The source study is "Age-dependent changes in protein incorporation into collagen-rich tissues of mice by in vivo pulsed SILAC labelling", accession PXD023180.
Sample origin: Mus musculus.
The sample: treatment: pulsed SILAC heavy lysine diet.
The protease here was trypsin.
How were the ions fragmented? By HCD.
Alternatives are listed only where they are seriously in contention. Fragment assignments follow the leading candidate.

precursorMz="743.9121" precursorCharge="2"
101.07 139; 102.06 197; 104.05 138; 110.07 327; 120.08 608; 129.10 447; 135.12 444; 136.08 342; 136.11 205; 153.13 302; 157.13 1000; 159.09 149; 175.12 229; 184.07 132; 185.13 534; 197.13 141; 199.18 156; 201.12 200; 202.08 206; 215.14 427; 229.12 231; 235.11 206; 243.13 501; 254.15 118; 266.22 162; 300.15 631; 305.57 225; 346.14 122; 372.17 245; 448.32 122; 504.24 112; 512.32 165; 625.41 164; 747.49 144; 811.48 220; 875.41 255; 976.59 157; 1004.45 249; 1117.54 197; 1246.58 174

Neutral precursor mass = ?
1485.810 Da, the result of (m/z minus 1.00728) times 2.

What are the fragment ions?
101.07: Imm-Q; 104.05: Imm-M; 120.08: Imm-F; 135.12: y1-H2O; 136.11: y1-NH3; 153.13: y1; 157.13: a2; 159.09: Imm-W; 185.13: b2; 266.22: y2; 300.15: b3; 448.32: y4-CH4SO; 512.32: y4; 625.41: y5; 747.49: y6-CH4SO; 811.48: y6; 976.59: y8-CH4SO

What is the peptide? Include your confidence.
ALDFTQWLM(+15.99)VLK(+6.02)
Estimated probability: 90%
Other candidates: none in contention

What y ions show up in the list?
y1, y2, y4, y5 and y6.

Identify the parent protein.
Sarcoplasmic/endoplasmic reticulum calcium ATPase 1 (Atp2a1, Q8R429), residues 961 to 972.